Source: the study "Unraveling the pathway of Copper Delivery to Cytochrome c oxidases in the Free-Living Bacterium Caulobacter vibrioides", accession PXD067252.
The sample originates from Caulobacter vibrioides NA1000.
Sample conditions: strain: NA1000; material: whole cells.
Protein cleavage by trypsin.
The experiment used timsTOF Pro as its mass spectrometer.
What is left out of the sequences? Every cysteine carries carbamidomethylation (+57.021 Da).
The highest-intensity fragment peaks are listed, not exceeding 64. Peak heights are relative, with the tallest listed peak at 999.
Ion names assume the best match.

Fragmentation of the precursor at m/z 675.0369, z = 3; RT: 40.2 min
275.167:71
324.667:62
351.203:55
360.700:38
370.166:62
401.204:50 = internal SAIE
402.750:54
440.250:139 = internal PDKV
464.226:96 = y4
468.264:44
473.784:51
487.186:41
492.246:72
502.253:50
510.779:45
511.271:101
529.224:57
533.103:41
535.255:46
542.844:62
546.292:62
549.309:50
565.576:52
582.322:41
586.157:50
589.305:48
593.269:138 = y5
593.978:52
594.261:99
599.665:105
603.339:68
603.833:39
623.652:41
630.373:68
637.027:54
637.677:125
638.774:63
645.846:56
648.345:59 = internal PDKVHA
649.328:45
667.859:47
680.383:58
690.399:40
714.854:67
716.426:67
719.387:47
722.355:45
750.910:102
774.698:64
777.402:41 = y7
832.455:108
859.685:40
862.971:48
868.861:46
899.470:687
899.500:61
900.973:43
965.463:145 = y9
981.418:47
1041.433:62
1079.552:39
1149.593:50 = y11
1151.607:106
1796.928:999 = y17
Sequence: IIPDKVHAAITSAIEGMTR [0.90]
Modified residues: none; Molecular formula: C88H151N25O27S; Calculated monoisotopic mass: 2022.0932 Da; Precursor error: -2.1 ppm; Backbone bonds with an ion: 6 of 18; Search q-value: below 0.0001; Organism: Caulobacter vibrioides; Observed mass: 2022.089 Da; Residues the ladder does not order: P3-A8, A9-I10, T11-S12, A13-I14, G16-R19